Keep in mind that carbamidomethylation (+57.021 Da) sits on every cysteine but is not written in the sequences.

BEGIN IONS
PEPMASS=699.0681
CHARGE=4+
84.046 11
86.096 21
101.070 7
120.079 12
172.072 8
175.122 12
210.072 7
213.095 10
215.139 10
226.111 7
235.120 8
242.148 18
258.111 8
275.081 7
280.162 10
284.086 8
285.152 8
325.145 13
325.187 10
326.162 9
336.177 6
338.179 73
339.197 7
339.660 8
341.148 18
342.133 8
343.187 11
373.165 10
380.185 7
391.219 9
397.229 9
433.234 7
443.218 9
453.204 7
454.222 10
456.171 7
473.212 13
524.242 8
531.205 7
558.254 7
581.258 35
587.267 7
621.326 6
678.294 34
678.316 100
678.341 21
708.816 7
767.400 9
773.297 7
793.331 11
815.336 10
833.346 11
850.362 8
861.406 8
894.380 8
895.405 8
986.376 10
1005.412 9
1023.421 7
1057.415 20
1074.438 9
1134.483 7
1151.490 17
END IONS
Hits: {"GNLGMNCQQALQTLIQETDPGADYR": "99%"}
Calculated mass: 2792.2858 Da
From protein: Golgi apparatus protein 1 (GLG1, Q92896)
Position in protein: 474-498
Peak assignments: 175.12 y1 +R; 338.18 y2 +Y; 453.20 y3 +D; 524.24 y4 +A; 581.26 y5 +G; 678.32 y6 +P; 339.66 y6²⁺; 793.33 y7 +D; 894.38 y8 +T; 1023.42 y9 +E; 1151.49 y10 +Q; 172.07 b2 +GN; 285.15 b3 +L; 473.21 b5 +GM; 587.27 b6 +N; 1074.44 b10; 1005.41 y9-H2O; 1134.48 y10-NH3; 325.15 b4-NH3; 986.38 b9-NH3; 1057.42 b10-NH3; 242.15 int(LQ); 86.10 immonium L/I; 101.07 immonium Q

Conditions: Material from Homo sapiens was analysed. Recorded for this sample: strain: 201B7 induced pluripotent stem cell line (passage 32); material: cell lysate tryptic digest. Enzyme: trypsin. The peptides were measured on TripleTOF 5600.